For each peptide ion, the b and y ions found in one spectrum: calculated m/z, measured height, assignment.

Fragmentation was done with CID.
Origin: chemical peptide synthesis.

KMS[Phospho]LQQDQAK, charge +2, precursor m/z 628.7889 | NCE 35
- 218.150 17 y2
- 260.143 69 b2
- 295.151 5 y5^2
- 334.646 2 b5^2
- 346.208 57 y3
- 359.180 3 y6^2
- 398.675 14 b6^2
- 415.722 12 y7^2
- 427.141 15 b3
- 456.188 28 b7^2
- 461.235 46 y4
- 499.221 19 y8^2
- 520.218 43 b8^2
- 540.225 25 b4
- 555.736 9 b9^2
- 564.741 38 y9^2
- 589.294 100 y5
- 668.284 13 b5
- 717.353 55 y6
- 796.342 22 b6
- 830.437 73 y7
- 911.369 78 b7
- 997.435 60 y8
- 1039.428 20 b8
- 1110.465 22 b9
- 1128.475 19 y9

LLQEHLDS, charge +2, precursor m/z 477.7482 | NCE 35
- 221.077 8 y2
- 227.175 39 b2
- 300.635 4 y5^2
- 311.171 1 b5^2
- 334.161 3 y3
- 355.234 12 b3
- 364.664 19 y6^2
- 367.713 1 b6^2
- 421.206 71 y7^2
- 425.227 100 b7^2
- 471.220 9 y4
- 484.277 2 b4
- 600.262 15 y5
- 621.336 5 b5
- 728.321 98 y6
- 734.420 13 b6
- 841.405 6 y7
- 849.446 13 b7

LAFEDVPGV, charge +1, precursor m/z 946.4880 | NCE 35
- 576.266 4 b5
- 675.335 100 b6
- 762.367 1 y7
- 772.388 2 b7
- 829.409 8 b8

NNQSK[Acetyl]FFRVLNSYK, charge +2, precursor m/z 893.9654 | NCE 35
- 310.176 10 y2
- 357.152 11 b3
- 397.208 23 y3
- 440.256 4 y7^2
- 444.184 3 b4
- 454.717 2 b7^2
- 511.251 40 y4
- 513.790 4 y8^2
- 532.767 12 b8^2
- 582.301 16 b9^2
- 587.324 3 y9^2
- 614.289 3 b5
- 624.335 31 y5
- 638.844 3 b10^2
- 672.377 4 y10^2
- 695.865 8 b11^2
- 715.893 8 y11^2
- 723.404 25 y6
- 739.381 4 b12^2
- 761.358 15 b6
- 779.922 39 y12^2
- 836.944 72 y13^2
- 879.505 46 y7
- 908.426 7 b7
- 1026.573 31 y8
- 1064.527 38 b8
- 1163.596 38 b9
- 1173.641 57 y9
- 1276.680 100 b10
- 1343.747 16 y10
- 1390.723 56 b11
- 1430.779 25 y11
- 1477.755 27 b12
- 1558.838 5 y12
- 1640.818 36 b13

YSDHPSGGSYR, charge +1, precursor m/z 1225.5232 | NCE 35
- 626.289 2 y6
- 723.342 3 y7
- 860.401 100 y8
- 975.428 2 y9
- 1051.412 2 b10

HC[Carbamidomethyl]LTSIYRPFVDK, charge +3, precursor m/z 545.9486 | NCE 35
- 262.140 5 y2
- 298.097 13 b2
- 361.208 1 y3
- 411.181 2 b3
- 462.751 2 y7^2
- 512.229 1 b4
- 516.258 6 b8^2
- 519.293 1 y8^2
- 562.809 4 y9^2
- 599.261 3 b5
- 605.329 7 y5
- 613.332 12 y10^2
- 638.319 9 b10^2
- 669.874 50 y11^2
- 687.853 14 b11^2
- 712.345 3 b6
- 745.366 81 b12^2
- 749.890 100 y12^2
- 761.430 2 y6
- 924.494 4 y7
- 1031.509 2 b8
- 1124.610 2 y9
- 1225.658 2 y10

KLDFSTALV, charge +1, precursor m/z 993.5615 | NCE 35
- 357.213 2 b3
- 504.282 7 b4
- 591.314 5 b5
- 637.356 3 y6
- 692.361 8 b6
- 763.398 40 b7
- 876.483 100 b8

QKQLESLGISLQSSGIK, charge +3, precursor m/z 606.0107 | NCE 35
- 260.197 3 y2
- 310.174 3 y6^2
- 314.177 1 b5^2
- 317.218 14 y3
- 357.693 2 b6^2
- 366.716 5 y7^2
- 385.219 1 b3
- 404.250 23 y4
- 410.232 13 y8^2
- 414.235 10 b7^2
- 442.745 14 b8^2
- 466.774 13 y9^2
- 491.282 60 y5
- 495.285 8 y10^2
- 498.303 3 b4
- 499.287 51 b9^2
- 542.803 35 b10^2
- 551.827 6 y11^2
- 595.343 8 y12^2
- 599.346 3 b11^2
- 619.341 77 y6
- 627.346 6 b5
- 659.864 2 y13^2
- 663.375 48 b12^2
- 706.891 30 b13^2
- 714.378 7 b6
- 716.406 1 y14^2
- 732.425 48 y7
- 750.407 24 b14^2
- 778.918 15 b15^2
- 780.436 3 y15^2
- 819.457 92 y8
- 827.462 18 b7
- 835.460 100 b16^2
- 884.484 15 b8
- 932.541 10 y9
- 989.563 25 y10
- 997.568 7 b9
- 1084.600 3 b10

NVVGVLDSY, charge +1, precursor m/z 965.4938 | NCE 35
- 313.187 3 b3
- 370.208 8 b4
- 384.140 1 y3
- 469.277 31 b5
- 497.224 4 y4
- 582.361 24 b6
- 596.293 4 y5
- 653.314 27 y6
- 697.388 30 b7
- 752.383 62 y7
- 784.420 100 b8
- 851.451 3 y8

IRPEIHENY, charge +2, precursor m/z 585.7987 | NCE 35
- 182.081 3 y1
- 248.648 1 b4^2
- 270.192 7 b2
- 296.124 4 y2
- 373.719 11 b6^2
- 425.167 4 y3
- 438.240 28 b7^2
- 495.262 100 b8^2
- 496.288 42 b4
- 529.257 3 y8^2
- 562.226 17 y4
- 609.372 16 b5
- 675.310 7 y5
- 746.431 21 b6
- 875.473 17 b7
- 901.405 16 y7